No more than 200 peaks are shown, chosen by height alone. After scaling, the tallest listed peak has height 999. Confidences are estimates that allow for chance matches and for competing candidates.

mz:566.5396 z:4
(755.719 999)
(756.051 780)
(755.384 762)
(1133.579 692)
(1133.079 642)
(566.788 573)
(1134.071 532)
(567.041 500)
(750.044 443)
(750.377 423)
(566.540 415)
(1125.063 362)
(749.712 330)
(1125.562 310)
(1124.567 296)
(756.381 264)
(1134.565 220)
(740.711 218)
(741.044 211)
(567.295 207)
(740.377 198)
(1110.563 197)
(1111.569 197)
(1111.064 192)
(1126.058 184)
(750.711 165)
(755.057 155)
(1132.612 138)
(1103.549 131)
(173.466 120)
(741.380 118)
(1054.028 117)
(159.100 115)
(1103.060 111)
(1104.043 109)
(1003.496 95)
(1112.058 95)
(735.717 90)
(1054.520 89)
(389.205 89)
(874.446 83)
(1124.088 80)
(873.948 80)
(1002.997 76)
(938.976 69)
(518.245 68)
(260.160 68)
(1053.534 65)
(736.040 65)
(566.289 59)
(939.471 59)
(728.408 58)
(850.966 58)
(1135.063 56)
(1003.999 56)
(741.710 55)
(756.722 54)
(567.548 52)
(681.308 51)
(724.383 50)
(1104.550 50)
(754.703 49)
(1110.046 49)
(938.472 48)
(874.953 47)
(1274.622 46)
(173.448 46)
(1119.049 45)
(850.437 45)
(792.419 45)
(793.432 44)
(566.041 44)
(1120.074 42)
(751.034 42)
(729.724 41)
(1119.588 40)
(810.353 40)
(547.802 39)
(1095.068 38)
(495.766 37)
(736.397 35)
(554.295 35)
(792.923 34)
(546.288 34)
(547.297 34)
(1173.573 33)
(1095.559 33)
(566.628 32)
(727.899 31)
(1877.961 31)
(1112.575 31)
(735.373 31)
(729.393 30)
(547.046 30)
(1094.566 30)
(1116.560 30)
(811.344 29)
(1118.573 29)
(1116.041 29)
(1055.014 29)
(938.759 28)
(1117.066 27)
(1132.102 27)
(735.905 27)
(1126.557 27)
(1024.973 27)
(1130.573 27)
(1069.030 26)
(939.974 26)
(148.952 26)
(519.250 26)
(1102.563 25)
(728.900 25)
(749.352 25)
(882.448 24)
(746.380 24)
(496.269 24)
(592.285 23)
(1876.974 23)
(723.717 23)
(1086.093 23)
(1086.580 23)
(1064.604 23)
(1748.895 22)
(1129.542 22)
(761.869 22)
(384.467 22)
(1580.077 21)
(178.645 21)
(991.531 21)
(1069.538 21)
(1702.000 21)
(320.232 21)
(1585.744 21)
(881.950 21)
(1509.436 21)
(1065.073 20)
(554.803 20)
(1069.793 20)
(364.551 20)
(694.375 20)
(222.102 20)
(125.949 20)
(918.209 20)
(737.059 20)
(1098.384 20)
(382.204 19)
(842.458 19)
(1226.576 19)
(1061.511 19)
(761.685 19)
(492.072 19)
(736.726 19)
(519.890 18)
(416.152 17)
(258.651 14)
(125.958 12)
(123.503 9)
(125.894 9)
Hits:
#1 EIEEYELLHTLNFDSVRR	99%
Modifications: none
Formula: C100H155N27O33
Share of listed intensity explained: 21%
Backbone bonds with an ion: 9 of 17
Protein match: Phospholipid-transporting ATPase 11C (Atp11c, Q9QZW0)
Protein positions: 528-545
Measured neutral mass: 2262.129 Da
Residues whose order the peaks leave open: E1-I2, L7-H9, L11-N12, F13-R17
What each peak is: 159.100 [z1], 382.204 [z6++], 495.766 [z8++], 546.288 [z9++], 727.899 [z12++], 792.419 [z13++], 873.948 [z14++], 938.472 [z15++], 1002.997 [z16++], 260.160 [c2], 389.205 [c3], 518.245 [c4], 681.308 [c5], 810.353 [c6], 1173.573 [c9], 1274.622 [c10], 1053.534 [c17++], 991.531 [z8+H], 566.540 [prec++++], 496.269 [z8++ M+1], 519.250 [c4 M+1], 566.788 [prec++++ M+1], 567.041 [prec++++ M+2], 567.295 [prec++++ M+3], 792.923 [z13++ M+1], 874.446 [z14++ M+1], 874.953 [z14++ M+2], 938.976 [z15++ M+1], 939.471 [z15++ M+2], 939.974 [z15++ M+3], 1003.496 [z16++ M+1], 1003.999 [z16++ M+2], 1054.028 [c17++ M+1]

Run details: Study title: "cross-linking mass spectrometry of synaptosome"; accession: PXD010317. The sample was taken from Mus musculus. Conditions of this sample: run type: fraction series; strain: C57BL/6; material: hippocampus; extract: synaptosome fraction; treatment: DSSO cross-linking; fraction: SCX fraction 18. Digestion was done with trypsin. Mass spectrometer: LTQ Orbitrap Elite. Fragmentation method: ETD.